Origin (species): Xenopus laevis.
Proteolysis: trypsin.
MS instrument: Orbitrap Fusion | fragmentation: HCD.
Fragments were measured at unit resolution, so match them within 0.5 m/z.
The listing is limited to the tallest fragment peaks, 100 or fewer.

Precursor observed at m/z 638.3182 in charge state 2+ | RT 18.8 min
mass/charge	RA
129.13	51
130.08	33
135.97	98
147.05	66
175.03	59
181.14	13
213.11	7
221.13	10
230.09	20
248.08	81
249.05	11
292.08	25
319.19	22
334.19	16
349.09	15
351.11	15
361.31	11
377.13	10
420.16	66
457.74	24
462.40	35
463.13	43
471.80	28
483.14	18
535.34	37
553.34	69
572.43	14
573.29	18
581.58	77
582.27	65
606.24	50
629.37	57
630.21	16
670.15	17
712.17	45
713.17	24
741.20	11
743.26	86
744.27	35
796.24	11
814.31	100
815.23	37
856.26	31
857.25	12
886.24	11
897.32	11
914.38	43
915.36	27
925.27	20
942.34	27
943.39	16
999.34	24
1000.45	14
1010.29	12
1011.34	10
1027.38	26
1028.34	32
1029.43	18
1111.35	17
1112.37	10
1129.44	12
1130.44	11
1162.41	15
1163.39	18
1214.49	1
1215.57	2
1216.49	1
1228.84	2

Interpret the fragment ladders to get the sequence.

Since the precursor at m/z 638.3182 has charge 2+, its neutral mass is 1274.622 Da.

In the y series, reading runs from the C-terminus and begins at water plus a proton (19.018):
y1 147.05: +128.03 = K/Q
y2 248.08: +101.03 = T
y3 319.19: +71.11 = A
y4 420.16: +100.97 = T
y5 535.34: +115.18 = D
y6 606.24: +70.90 = A
y7 743.26: +137.02 = H
y8 814.31: +71.05 = A
y9 942.34: +128.03 = K/Q
y11 1162.41: +220.07 = maybe G + Y; order not shown
End of the y ladder to MH+: 113.22 = L/I

From a start of one proton (1.007), the b ions read from the N-terminal end:
b ion 334.19: +333.18 = maybe F + W, or M(+15.99) + W; order not shown
b ion 670.15: +335.96 = a gap of unknown composition
b ion 741.20: +71.05 = A
b ion 856.26: +115.06 = D
b ion 1028.34: +172.08 = maybe A + T, or D + G; order not shown
b ion 1129.44: +101.10 = T
Interval from the last b ion to the full peptide (MH+ less H2O): 128.18 = K/Q

Result: L[gap 220.07](K/Q)AHADTAT(K/Q), incomplete where a mass is shown. L is written for L/I.

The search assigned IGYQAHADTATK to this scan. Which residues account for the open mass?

GY weighs 220.085, for the gap of 220.07.
Whole peptide: calculated 1274.626 Da, measured 1274.622.

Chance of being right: 0.99
Peak labels:
ion	m/z
imm Y	135.97
y1	147.05
y2-H2O	230.09
y2	248.08
y3	319.19
b3	334.19
y4	420.16
y9++	471.80
y5	535.34
y10++	553.34
y11++	581.58
y6	606.24
parent-H2O++	629.37
b6	670.15
b7	741.20
y7	743.26
y7 isotope	744.27
y8	814.31
y8 isotope	815.23
b8	856.26
b8 isotope	857.25
y9	942.34
y9 isotope	943.39
b10	1028.34
b10 isotope	1029.43
b11-H2O	1111.35
b11-H2O isotope	1112.37
b11	1129.44
b11 isotope	1130.44
y11	1162.41